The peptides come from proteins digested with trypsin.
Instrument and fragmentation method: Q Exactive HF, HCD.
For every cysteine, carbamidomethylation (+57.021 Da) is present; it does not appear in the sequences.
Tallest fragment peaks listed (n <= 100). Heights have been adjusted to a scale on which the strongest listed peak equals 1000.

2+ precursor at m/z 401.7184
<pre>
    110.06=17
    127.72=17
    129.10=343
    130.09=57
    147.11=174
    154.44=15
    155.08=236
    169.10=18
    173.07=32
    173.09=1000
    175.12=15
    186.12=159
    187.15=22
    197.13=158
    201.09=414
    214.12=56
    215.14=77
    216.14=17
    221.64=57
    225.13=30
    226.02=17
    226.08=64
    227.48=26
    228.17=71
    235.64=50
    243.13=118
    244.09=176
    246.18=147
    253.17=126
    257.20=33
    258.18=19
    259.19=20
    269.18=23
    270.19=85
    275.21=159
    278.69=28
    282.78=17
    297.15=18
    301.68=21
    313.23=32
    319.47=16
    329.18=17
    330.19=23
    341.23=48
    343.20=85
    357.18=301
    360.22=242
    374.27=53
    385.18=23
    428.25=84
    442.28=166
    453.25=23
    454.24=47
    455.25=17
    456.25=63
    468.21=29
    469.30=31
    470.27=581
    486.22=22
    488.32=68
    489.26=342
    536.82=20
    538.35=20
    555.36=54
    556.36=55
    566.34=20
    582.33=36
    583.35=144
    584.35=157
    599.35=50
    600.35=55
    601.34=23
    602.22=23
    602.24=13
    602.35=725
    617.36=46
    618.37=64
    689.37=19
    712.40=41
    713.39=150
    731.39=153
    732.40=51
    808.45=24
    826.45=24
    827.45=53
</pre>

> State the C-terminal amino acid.
It is lysine (K).

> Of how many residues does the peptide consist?
7 residues in total.

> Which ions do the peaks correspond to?
147.11: y1+ | 246.18: y2+ | 360.22: y3+ | 489.26: y4+ | 602.35: y5+ | 301.68: y5++ | 731.39: y6+ | 201.09: b2+ | 129.10: y1-H2O+ | 130.09: y1-NH3+ | 713.39: y6-H2O+ | 173.09: a2+ | 215.14: internal EI-CO | 243.13: internal EI | 244.09: internal EN | 357.18: internal IEN | 456.25: internal IENV | 486.22: internal EIEN

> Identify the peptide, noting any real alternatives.
AEIENVK
Match confidence: near certain, 99%
Other candidates: n/a

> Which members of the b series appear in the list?
b2.

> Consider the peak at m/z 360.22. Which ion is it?
m/z 360.22 is due to y3+, that is, the last 3 residues (NVK), charge 1+.

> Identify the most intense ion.
The peak at m/z 173.09 is the ion a2+, which here means the first 2 residues (AE), charge 1+, minus CO.